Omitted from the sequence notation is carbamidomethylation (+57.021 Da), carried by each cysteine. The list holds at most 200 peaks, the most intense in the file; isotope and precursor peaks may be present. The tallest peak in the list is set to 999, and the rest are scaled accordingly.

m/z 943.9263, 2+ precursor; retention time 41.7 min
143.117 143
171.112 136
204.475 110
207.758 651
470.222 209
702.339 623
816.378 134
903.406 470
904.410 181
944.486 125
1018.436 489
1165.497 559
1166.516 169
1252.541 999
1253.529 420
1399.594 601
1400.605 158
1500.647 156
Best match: AVDTTFSFDSNPEETAR
Est. probability: 99%
Modifications: none; Formula: C80H119N21O32; Theoretical neutral mass: 1885.8330 Da; Matched intensity: 77%; Cleavages seen: 9 of 16; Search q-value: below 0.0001; Neutral mass: 1885.838 Da
Peak annotations: 702.339 y6; 816.378 y7; 903.406 y8; 1018.436 y9; 1165.497 y10; 1252.541 y11; 1399.594 y12; 1500.647 y13; 171.112 b2; 470.222 b5-H2O; 143.117 a2; 904.410 y8 isotope; 1400.605 y12 isotope

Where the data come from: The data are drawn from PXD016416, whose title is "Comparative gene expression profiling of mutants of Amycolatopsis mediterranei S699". This sample is of Amycolatopsis mediterranei S699 origin. Recorded for this sample: material: cells. The peptides come from proteins digested with trypsin. Mass spectrometer used: Q Exactive.